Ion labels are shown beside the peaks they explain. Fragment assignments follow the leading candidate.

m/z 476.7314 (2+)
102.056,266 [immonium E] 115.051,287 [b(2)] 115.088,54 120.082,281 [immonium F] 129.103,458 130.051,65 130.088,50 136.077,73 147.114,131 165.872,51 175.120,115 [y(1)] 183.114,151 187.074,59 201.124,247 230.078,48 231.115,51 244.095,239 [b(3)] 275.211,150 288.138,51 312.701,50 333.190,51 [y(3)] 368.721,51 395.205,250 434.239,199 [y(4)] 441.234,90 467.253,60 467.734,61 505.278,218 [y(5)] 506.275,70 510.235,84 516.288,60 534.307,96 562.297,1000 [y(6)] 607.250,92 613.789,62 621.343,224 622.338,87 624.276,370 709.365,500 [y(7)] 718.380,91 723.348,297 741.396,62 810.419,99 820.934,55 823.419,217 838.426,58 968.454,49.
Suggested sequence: GGEFGATTGR (99%)
Calculated monoisotopic mass: 951.4410 Da
Error: +7.6 ppm
Intensity explained: 42%
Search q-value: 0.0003
Precursor neutral mass: 951.448 Da
Residues whose order the peaks leave open: T8-G9
Likely interfering peptide: EVVNDGYR/2 at m/z 476.23, with 395.205 is y(3), 510.235 is y(4), 624.276 is y(5), 723.348 is y(6)

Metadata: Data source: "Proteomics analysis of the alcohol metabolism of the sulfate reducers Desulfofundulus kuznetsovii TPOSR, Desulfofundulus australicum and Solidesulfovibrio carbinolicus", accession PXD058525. Sample details: material: cells; genotype: wild type; treatment: electron donor: ethanol; dose: 20 mM; medium: sulfate basal medium with cobalt and vitamin B12; time: mid-exponential phase. Digest: trypsin. Recorded with HCD fragmentation (instrument: Orbitrap Exploris 480).